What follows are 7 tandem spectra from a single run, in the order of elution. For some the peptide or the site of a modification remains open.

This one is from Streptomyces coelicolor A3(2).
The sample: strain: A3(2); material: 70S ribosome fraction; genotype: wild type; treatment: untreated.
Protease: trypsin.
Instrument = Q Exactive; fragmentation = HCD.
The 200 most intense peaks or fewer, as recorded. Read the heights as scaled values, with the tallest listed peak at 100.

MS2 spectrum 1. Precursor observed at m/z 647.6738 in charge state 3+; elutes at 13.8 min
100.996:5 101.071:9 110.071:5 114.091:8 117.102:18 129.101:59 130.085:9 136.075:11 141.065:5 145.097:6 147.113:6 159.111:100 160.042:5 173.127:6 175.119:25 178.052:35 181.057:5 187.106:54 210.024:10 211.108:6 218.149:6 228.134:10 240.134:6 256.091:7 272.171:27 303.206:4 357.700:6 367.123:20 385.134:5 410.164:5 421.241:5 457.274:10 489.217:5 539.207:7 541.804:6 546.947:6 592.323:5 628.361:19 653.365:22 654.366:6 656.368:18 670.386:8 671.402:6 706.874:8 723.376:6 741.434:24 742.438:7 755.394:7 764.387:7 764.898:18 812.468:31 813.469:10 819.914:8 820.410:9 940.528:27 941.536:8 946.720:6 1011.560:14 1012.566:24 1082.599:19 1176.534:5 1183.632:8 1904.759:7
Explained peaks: 101.071 Q immonium, 129.101 y1-H2O, 130.085 y1-NH3, 145.097 y3++, 147.113 y1, 159.111 a2, 187.106 b2, 218.149 y2, 228.134 internal VQ, 240.134 internal PAA, 457.274 y5, 541.804 y12++, 592.323 y13++, 653.365 y7-NH3, 654.366 y7-NH3 M+1, 670.386 y7, 706.874 y16++, 741.434 y8, 742.438 y8 M+1, 755.394 y17-H2O++, 764.387 y17++, 812.468 y9, 813.469 y9 M+1, 819.914 y18-NH3++, 820.410 y18-NH3++ M+1, 940.528 y10, 941.536 y10 M+1, 1011.560 y11, 1082.599 y12, 1183.632 y13
Candidate peptides:
* SVVQN[Deamidated]GTATAAQAAGRPAAAK, 90%
PTMs: deamidation on N5
Calculated monoisotopic mass: 1940.0076 Da
Explained intensity: 59%

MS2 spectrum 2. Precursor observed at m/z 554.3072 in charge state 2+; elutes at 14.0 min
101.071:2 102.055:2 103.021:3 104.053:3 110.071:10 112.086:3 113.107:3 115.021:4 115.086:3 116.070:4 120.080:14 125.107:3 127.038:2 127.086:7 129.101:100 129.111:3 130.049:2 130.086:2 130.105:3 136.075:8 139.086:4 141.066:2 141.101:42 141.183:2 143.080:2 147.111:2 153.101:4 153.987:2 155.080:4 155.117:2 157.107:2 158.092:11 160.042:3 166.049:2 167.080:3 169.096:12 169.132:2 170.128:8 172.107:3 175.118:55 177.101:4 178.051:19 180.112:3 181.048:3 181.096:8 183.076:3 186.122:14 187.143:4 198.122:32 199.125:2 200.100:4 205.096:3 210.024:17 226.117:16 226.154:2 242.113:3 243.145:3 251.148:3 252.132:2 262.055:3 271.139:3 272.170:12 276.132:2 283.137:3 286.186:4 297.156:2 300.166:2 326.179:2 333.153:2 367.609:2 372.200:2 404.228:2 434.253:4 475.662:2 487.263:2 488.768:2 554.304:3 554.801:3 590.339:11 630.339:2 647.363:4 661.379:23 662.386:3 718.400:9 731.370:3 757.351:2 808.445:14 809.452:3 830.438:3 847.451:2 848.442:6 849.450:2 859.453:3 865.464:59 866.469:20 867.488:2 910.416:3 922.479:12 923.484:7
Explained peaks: 104.053 M immonium, 112.086 R-NH3 immonium, 120.080 F immonium, 157.107 y1-H2O, 158.092 y1-NH3, 175.118 y1, 226.117 b2-NH3, 243.145 b2, 272.170 a3, 276.132 internal GFA, 283.137 b3-NH3, 286.186 y2-NH3, 300.166 b3, 333.153 internal GFAG, 434.253 y3, 554.304 precursor++, 554.801 precursor++ M+1, 590.339 y5, 661.379 y6, 662.386 y6 M+1, 808.445 y7, 809.452 y7 M+1, 848.442 y8-NH3, 849.450 y8-NH3 M+1, 865.464 y8, 866.469 y8 M+1
Candidate peptides:
* GK[Carbamidomethyl]GFAGVMKR, 45%
* [Carbamidomethyl]-GKGFAGVMKR, 25%
The peaks do not settle the modification site.

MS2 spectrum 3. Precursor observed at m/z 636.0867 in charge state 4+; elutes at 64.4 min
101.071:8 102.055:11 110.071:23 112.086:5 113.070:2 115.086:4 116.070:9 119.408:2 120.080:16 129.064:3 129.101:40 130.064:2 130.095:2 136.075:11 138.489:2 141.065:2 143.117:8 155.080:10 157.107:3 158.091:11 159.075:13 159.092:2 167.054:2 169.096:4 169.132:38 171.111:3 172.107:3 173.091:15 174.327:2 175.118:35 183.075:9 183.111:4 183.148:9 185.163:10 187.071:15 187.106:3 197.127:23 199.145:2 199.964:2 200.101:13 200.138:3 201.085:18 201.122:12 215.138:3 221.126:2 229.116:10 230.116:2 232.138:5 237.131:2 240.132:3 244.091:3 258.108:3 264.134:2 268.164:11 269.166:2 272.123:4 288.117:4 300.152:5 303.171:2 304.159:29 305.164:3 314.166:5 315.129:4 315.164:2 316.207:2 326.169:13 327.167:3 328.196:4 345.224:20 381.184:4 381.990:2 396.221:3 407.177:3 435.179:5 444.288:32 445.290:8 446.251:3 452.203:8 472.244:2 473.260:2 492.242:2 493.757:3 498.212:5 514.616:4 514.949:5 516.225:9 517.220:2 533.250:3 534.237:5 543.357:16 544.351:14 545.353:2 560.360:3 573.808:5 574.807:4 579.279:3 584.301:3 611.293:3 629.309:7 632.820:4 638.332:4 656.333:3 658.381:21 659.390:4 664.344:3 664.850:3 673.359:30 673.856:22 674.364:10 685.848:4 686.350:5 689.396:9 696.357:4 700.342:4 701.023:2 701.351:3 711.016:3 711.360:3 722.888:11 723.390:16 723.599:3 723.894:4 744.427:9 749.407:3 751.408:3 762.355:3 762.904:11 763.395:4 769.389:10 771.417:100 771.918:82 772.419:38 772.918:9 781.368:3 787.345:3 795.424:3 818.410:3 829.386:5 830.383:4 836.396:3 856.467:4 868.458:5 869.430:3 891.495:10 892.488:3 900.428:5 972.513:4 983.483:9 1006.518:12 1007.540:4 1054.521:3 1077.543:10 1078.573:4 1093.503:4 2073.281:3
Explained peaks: 101.071 Q immonium, 102.055 E immonium, 112.086 R-NH3 immonium, 141.065 b2-H2O, 157.107 y1-H2O, 158.091 y1-NH3, 159.075 b2, 175.118 y1, 268.164 internal AVP, 269.166 internal AVP M+1, 272.123 internal AEA, 288.117 b3, 300.152 internal GEL, 314.166 internal IAE, 396.221 internal PVAQ, 498.212 b5-H2O, 514.616 y14+++, 514.949 y14+++ M+1, 516.225 b5, 560.360 y4, 573.808 y10++, 611.293 b6-H2O, 629.309 b6, 664.344 y12-H2O++, 664.850 y12-NH3++, 673.359 y12++, 673.856 y12++ M+1, 689.396 y5, 700.342 b7, 701.351 b7 M+1, 722.888 y13++, 723.390 y13++ M+1, 723.894 y13++ M+2, 762.904 y14-NH3++, 771.417 y14++, 771.918 y14++ M+1, 772.419 y14++ M+2, 772.918 y14++ M+3, 829.386 b8, 830.383 b8 M+1, 856.467 y16++, 900.428 b9
Candidate peptides:
* TGELDIAEAVPVAQAASLDEKTRR selected as M+1, 99%
PTMs: none
Calculated monoisotopic mass: 2539.3242 Da
Explained intensity: 41%

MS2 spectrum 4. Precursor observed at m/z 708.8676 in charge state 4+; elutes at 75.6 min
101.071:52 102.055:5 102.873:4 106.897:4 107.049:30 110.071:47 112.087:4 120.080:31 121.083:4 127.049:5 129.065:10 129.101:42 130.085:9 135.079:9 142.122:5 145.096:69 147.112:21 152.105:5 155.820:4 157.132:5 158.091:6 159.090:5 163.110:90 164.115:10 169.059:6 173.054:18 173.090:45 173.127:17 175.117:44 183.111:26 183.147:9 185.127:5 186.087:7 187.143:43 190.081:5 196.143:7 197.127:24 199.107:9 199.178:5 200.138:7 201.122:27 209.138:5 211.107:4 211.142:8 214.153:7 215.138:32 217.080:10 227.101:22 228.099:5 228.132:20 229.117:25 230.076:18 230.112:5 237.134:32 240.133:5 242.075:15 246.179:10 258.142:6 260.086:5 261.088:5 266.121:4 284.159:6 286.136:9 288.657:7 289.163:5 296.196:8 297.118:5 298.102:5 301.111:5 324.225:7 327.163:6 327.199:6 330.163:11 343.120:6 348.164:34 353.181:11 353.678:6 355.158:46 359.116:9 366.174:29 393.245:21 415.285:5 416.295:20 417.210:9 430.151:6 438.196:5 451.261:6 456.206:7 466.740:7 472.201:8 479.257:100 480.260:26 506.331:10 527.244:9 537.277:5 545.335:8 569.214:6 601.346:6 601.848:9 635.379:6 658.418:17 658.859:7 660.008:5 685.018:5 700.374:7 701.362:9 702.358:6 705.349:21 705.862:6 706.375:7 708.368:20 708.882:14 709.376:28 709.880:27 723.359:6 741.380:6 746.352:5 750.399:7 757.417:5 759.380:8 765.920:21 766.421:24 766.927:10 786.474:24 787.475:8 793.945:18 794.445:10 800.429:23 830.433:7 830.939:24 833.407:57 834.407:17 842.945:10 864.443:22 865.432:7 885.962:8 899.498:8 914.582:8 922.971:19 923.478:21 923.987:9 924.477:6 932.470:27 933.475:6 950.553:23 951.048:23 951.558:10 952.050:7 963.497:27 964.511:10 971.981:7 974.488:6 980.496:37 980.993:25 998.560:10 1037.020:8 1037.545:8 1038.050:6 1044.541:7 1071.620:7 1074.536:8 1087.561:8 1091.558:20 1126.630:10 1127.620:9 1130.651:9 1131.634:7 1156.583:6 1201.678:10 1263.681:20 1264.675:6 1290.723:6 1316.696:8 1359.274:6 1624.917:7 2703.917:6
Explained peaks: 101.071 Q immonium, 102.055 E immonium, 112.087 R-NH3 immonium, 145.096 a2, 158.091 y1-NH3, 173.090 b2, 175.117 y1, 200.138 y3-NH3++, 240.133 internal GSI-H2O, 242.075 internal DGS-H2O, 258.142 internal GSI, 260.086 internal DGS, 286.136 internal IDG, 301.111 internal DGQ, 330.163 internal TLD, 416.295 y3, 430.151 internal DGQE, 527.244 b6-H2O, 545.335 y4, 601.346 y10++, 601.848 y10++ M+1, 658.418 y5, 658.859 y11++, 700.374 y12-H2O++, 741.380 b8-H2O, 757.417 y13-NH3++, 759.380 b8, 765.920 y13++, 766.421 y13++ M+1, 766.927 y13++ M+2, 786.474 y6, 787.475 y6 M+1, 830.433 y14++, 830.939 y14++ M+1, 885.962 y15-NH3++, 914.582 y7, 922.971 y16++, 923.478 y16++ M+1, 923.987 y16++ M+2, 971.981 y17-NH3++, 980.496 y17++, 980.993 y17++ M+1, 1037.020 y18++, 1087.561 y19++, 1130.651 y9, 1201.678 y10, 1316.696 y11
Candidate peptides:
* TAIDGSITLDGQELTDASEKQLEKLR selected as M+1, 99%
PTMs: none
Calculated monoisotopic mass: 2830.4560 Da
Explained intensity: 28%

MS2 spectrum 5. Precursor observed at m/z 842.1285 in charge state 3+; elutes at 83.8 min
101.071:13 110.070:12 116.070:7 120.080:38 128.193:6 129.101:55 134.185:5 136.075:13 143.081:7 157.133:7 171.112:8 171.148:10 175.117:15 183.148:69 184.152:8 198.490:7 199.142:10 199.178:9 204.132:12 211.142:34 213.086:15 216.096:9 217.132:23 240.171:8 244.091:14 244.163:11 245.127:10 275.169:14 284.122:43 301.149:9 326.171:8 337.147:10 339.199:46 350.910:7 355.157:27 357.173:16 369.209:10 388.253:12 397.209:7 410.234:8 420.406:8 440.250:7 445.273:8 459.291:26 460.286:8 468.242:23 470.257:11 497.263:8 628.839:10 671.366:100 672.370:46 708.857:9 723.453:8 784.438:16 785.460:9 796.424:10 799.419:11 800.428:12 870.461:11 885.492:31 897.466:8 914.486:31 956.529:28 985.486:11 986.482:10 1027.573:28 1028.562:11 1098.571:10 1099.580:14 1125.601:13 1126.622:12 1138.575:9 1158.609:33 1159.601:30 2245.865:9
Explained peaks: 101.071 Q immonium, 120.080 F immonium, 129.101 y1-H2O, 204.132 y2, 275.169 y3, 284.122 internal PDA, 326.171 internal IPD, 339.199 internal PIQ, 388.253 y4, 410.234 internal PIQA, 459.291 y5, 468.242 internal PDALA, 470.257 y10-NH3++, 497.263 b10-H2O++, 671.366 y7, 672.370 y7 M+1, 784.438 y8, 796.424 b8-NH3, 870.461 b17++, 885.492 y9, 897.466 b9-NH3, 914.486 b9, 956.529 y10, 1027.573 y11, 1158.609 b11
Candidate peptides:
* KLAQN[Deamidated]GVTTPFPIQAATIPDALAGK selected as M+1, 85%
PTMs: deamidation on N5
Calculated monoisotopic mass: 2522.3744 Da
Explained intensity: 52%

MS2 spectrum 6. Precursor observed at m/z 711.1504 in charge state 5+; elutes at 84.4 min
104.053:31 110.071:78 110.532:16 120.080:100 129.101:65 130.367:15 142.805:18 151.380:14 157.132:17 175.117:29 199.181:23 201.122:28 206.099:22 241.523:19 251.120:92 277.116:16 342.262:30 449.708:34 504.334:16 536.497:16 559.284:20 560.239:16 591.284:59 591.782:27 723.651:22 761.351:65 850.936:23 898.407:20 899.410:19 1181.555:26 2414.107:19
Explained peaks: 104.053 M immonium, 110.071 H immonium, 120.080 F immonium, 175.117 y1, 251.120 a2, 277.116 internal FE, 449.708 y8++, 559.284 y5, 591.284 y11++, 591.782 y11++ M+1, 761.351 y7, 898.407 y8, 899.410 y8 M+1, 1181.555 y11
Candidate peptides:
* MFEAVEELVAEHADLEKKLADPSVHSDQANAR selected as M+2, 60%

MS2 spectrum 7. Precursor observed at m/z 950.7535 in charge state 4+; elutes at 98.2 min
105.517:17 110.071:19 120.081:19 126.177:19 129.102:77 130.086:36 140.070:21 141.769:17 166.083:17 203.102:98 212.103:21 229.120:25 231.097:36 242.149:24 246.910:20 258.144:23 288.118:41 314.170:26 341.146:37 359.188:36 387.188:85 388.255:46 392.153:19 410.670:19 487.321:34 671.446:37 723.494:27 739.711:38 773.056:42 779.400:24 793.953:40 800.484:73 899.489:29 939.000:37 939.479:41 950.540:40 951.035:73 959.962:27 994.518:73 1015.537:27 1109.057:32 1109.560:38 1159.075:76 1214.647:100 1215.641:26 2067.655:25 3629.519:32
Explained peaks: 110.071 H immonium, 129.102 y1-H2O, 130.086 y1-NH3, 203.102 a2, 212.103 internal PN, 229.120 internal EV, 231.097 b2, 242.149 internal LQ, 258.144 y2-NH3, 288.118 b3, 314.170 internal IEA, 341.146 internal PNE, 387.188 b4, 388.255 y3, 487.321 y4, 671.446 y6, 739.711 b20+++, 800.484 y7, 939.000 b17++, 1109.057 b20++, 1109.560 b20++ M+1, 1214.647 y11, 1215.641 y11 M+1
Candidate peptides:
* TEGVIPSRELSIKHDVDPNEVVAVGDEIEALVLQK selected as M+1, 85%
PTMs: none
Calculated monoisotopic mass: 3798.0051 Da
Explained intensity: 56%